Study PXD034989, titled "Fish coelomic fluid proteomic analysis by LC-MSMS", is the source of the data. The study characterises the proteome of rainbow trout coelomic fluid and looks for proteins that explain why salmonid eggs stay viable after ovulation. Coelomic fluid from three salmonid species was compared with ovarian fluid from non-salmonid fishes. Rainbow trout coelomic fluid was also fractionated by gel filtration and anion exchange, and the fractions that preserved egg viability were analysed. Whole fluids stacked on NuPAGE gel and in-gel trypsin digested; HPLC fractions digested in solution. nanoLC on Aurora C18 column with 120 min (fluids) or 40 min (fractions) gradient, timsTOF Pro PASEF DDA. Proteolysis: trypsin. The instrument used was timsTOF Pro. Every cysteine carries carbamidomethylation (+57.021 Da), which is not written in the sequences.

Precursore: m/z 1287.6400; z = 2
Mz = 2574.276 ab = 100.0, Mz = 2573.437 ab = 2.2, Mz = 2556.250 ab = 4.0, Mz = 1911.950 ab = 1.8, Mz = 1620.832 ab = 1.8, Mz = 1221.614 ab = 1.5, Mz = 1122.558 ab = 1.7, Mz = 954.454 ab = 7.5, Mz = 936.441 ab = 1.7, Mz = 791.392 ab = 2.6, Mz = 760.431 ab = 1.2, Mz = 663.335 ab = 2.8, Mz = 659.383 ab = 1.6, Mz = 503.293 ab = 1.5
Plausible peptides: {"SLTDFVQYPAVQTGGSYTGVSQLR": "90%"}
Modified residues: none
Elemental formula: C114H176N30O38
Calculated monoisotopic mass: 2573.2762 Da
Mass error: -4.2 ppm
Intensity explained: 94%
Ion assignments:
Mz = 2574.276 ab = 100.0 label = precursor, Mz = 2573.437 ab = 2.2 label = ?, Mz = 2556.250 ab = 4.0 label = ?, Mz = 1911.950 ab = 1.8 label = y18, Mz = 1620.832 ab = 1.8 label = y16, Mz = 1221.614 ab = 1.5 label = b11, Mz = 1122.558 ab = 1.7 label = ?, Mz = 954.454 ab = 7.5 label = b8, Mz = 936.441 ab = 1.7 label = b8-H2O, Mz = 791.392 ab = 2.6 label = b7, Mz = 760.431 ab = 1.2 label = y7, Mz = 663.335 ab = 2.8 label = b6, Mz = 659.383 ab = 1.6 label = y6, Mz = 503.293 ab = 1.5 label = y4